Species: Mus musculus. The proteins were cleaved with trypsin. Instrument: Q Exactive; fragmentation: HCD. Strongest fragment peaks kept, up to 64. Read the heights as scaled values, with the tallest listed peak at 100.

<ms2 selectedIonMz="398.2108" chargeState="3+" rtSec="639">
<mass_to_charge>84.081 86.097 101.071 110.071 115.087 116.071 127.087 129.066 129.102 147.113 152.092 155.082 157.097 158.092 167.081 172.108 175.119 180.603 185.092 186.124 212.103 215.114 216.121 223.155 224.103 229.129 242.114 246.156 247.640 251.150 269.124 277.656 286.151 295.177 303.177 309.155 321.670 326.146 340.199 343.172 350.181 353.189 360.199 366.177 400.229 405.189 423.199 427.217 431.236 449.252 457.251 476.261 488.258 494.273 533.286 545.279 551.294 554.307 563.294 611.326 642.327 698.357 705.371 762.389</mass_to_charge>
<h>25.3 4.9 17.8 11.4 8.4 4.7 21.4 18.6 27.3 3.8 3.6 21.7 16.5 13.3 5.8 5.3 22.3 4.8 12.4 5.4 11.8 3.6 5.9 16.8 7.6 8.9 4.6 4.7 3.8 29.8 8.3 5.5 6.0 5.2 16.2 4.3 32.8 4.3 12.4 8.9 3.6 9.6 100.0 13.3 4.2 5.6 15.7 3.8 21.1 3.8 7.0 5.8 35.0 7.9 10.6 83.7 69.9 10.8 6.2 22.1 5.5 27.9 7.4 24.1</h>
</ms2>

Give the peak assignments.
175.119 (y1 +R); 246.156 (y2 +A); 303.177 (y3 +G); 152.092 (y3²⁺); 360.199 (y4 +G); 180.603 (y4²⁺); 431.236 (y5 +A); 216.121 (y5²⁺); 488.258 (y6 +G); 545.279 (y7 +G); 642.327 (y8 +P); 321.670 (y8²⁺); 350.181 (y9²⁺ +G); 427.217 (y11²⁺ +PG); 186.124 (b2 +KG); 340.199 (b4 +PG); 494.273 (b6 +PG); 247.640 (b6²⁺); 551.294 (b7 +G); 705.371 (b9 +PG); 353.189 (b9²⁺); 762.389 (b10 +G); 158.092 (y1-NH3); 229.129 (y2-NH3); 286.151 (y3-NH3); 343.172 (y4-NH3); 476.261 (b6-H2O); 533.286 (b7-H2O); 101.071 (GA-CO internal); 127.087 (GP-CO internal); 129.066 (GA internal); 155.082 (GP internal); 212.103 (GPG internal); 269.124 (GPGG internal); 309.155 (GPGP internal); 366.177 (PGPGG internal); 423.199 (PGGPGG internal); 84.081 (Imm-K-NH3)

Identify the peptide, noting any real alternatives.
KGPGPGGPGGAGGAR, confident